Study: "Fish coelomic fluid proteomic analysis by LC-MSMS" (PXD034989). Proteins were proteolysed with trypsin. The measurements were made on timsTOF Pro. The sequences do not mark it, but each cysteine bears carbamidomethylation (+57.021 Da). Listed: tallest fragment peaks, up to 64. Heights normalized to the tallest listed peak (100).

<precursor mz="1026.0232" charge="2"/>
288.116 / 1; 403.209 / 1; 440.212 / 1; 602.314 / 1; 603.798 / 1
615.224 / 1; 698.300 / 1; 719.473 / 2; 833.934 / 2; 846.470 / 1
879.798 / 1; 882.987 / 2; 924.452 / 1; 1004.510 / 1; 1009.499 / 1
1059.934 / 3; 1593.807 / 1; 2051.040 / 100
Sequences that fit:
  TGEVAFIKHTIVGDYTDGK (90%)
Modified residues: none
Calculated mass: 2050.0371 Da
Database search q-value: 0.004
Precursor neutral mass: 2050.032 Da
Labelled peaks:
- 288.12: b_3+
- 440.21: b_5-H2O+
- 846.47: b_8+
- 924.45: b_17++
- 1593.81: y_14+